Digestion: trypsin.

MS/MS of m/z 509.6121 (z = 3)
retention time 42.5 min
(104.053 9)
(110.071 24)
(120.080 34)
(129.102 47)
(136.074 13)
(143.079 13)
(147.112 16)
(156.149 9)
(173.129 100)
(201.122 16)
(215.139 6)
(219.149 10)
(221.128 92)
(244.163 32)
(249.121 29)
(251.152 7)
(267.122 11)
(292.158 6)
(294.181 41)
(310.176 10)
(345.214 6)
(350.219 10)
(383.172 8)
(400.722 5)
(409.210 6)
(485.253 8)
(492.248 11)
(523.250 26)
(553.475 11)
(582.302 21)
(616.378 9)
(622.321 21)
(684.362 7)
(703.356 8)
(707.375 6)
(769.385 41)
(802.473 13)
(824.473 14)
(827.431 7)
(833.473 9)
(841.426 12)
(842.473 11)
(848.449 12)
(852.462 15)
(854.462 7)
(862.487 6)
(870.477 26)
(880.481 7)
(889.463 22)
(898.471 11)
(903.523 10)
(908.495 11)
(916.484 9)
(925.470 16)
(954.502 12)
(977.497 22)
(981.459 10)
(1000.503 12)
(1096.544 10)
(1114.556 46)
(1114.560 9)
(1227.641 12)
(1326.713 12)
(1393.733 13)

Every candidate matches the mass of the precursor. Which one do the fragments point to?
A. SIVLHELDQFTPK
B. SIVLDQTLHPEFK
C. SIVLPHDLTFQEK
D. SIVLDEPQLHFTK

A (SIVLHELDQFTPK). Matching b and y ions: 9 for A, 7 for B, 5 for C and 6 for D.

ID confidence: 99%
Peak labels:
110.071,Imm-H
120.080,Imm-F
129.102,y1-H2O
147.112,y1
173.129,a2
201.122,b2
244.163,y2
345.214,y3
350.219,VLH internal
848.449,y7
889.463,b8-H2O
977.497,y8
1096.544,y9-H2O
1114.556,y9
1227.641,y10
1326.713,y11